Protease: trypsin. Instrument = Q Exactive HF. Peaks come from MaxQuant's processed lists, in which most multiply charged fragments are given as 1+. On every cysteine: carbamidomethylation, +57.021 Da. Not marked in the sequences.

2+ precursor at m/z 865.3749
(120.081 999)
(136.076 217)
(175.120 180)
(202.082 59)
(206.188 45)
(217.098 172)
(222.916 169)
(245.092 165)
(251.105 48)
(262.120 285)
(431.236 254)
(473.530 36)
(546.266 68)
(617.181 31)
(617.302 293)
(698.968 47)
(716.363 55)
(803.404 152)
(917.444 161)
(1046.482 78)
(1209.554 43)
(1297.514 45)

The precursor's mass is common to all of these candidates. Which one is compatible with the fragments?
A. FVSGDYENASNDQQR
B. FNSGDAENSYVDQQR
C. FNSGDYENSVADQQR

Answer: C, FNSGDYENSVADQQR. Matched b and y ions by option: 3 for A, 5 for B and 10 for C.

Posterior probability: 99%
Annotated peaks:
  120.081 Imm-F
  136.076 Imm-Y
  175.120 y1
  202.082 internal NS
  245.092 b2-NH3
  262.120 b2
  431.236 y3
  546.266 y4
  617.302 y5
  716.363 y6
  803.404 y7
  917.444 y8
  1046.482 y9
  1209.554 y10